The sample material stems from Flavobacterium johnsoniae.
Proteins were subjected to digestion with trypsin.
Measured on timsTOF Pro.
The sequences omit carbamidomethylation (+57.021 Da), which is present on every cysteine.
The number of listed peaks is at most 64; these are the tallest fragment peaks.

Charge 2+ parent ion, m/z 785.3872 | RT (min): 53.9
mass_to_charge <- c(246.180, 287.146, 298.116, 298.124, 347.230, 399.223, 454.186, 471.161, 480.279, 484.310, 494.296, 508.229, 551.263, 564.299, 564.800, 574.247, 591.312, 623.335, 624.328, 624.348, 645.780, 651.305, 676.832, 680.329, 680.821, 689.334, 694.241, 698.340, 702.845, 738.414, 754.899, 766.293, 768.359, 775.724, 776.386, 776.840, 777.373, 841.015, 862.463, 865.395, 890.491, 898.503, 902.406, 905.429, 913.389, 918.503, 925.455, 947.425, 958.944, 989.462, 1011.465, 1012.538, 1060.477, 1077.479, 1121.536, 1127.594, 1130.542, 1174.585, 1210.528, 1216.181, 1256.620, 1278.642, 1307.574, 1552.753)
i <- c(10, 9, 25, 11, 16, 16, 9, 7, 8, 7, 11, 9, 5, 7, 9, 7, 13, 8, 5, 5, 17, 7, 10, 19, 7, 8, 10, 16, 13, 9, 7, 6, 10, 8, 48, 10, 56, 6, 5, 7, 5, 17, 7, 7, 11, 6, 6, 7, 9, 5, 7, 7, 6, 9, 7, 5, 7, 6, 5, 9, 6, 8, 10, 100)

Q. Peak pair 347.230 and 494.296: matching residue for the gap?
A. That is a gap of 147.066, so it matches phenylalanine (F) (residue mass 147.068).

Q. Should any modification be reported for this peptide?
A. Negative.

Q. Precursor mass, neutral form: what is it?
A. 1568.760 Da, the result of (m/z minus 1.00728) times 2.

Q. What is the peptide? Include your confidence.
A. QWENNKFEFTVK (99%)

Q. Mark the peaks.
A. y2 at 246.180 | y3 at 347.230 | y4 at 494.296 | y5 at 623.335 | y7 at 898.503 | y8 at 1012.538 | b7 at 947.425 | b2-NH3 at 298.116 | b10-NH3 at 1307.574 | a2 at 287.146 | p-H2O++ at 776.386

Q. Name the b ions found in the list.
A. b7.

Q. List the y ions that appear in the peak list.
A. y2, y3, y4, y5, y7 and y8.